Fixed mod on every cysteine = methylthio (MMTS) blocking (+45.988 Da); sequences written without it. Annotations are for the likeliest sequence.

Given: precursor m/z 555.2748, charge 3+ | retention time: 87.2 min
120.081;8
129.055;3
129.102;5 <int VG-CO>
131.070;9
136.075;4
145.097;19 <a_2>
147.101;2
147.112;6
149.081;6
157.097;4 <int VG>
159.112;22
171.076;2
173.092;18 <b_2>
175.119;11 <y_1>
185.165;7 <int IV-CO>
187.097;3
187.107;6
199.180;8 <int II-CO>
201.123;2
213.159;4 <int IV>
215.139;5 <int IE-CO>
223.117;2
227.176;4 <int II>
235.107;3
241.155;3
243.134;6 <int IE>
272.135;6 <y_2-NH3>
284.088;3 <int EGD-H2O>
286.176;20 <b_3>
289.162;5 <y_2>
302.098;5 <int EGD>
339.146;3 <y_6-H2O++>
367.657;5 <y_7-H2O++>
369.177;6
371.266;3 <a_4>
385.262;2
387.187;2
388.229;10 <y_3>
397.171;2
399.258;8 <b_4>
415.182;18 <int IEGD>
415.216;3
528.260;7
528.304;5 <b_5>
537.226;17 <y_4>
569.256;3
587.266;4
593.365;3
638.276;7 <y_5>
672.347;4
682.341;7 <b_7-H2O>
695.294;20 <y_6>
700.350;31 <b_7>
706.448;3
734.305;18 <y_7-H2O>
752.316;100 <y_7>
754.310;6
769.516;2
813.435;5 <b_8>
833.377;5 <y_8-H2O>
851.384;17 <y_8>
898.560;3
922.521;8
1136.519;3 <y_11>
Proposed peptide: TAIIEGDIVGGTCVNR (high, 99%)
Modifications: only the fixed ones
Formula: C68H118N20O24S2
Monoisotopic mass: 1662.8069 Da
Explained intensity: 74%
Bonds covered: 13 of 15
Taxon: Marchantia polymorpha
Precursor neutral mass: 1662.803 Da
Residues whose order the peaks leave open: T1-A2, G6-D7

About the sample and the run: Sampled organism(s): Marchantia polymorpha. The sample was digested using trypsin. Measured on Orbitrap Exploris 480 (HCD).